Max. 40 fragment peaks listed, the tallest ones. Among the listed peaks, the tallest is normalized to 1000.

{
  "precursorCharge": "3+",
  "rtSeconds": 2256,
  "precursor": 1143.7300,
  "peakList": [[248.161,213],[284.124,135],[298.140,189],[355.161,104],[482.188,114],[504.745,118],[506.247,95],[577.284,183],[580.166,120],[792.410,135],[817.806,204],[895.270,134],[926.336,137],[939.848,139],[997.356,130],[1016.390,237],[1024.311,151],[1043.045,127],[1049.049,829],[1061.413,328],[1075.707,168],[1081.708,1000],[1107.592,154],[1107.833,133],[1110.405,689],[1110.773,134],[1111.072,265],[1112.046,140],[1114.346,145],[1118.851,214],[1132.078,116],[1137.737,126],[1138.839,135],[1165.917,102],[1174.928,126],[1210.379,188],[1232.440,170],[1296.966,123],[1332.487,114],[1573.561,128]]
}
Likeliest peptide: DAPAES[Phospho]DAEDEPEDDEGGDDS[Phospho]DSESKAEETK
Confidence in the match: fair, 80%
Alternative assignments: DAPAES[Phospho]DAEDEPEDDEGGDDSDS[Phospho]ESKAEETK (speculative, 15%)
Peak assignments (best match):
1081.71 → y29+++
1110.41 → y20++
1061.41 → y20-H3PO4++
1111.07 → p-H3PO4+++
248.16 → y2
817.81 → y15++
298.14 → int(PAE)
1210.38 → b11
577.28 → y5
1232.44 → y22++
939.85 → y17++
284.12 → b3
792.41 → y7
997.36 → y18++
1137.74 → p-H2O+++
1174.93 → y21++
1296.97 → y23++
580.17 → int(PAES[Phospho]D)
504.75 → y9++
1332.49 → y24++
355.16 → b4
1165.92 → y21-H2O++
506.25 → y4

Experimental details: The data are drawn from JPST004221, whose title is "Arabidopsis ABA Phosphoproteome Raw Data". The sample originates from Arabidopsis thaliana. Recorded for this sample: strain: Col-0; genotype: wild type; material: shoot; treatment: abscisic acid (ABA); dose: 50 µM; time: 90 min; extract: phosphopeptide enrichment (HAMMOC). Enzymatic digestion was performed using trypsin. Fragmentation: HCD; instrument: Q Exactive.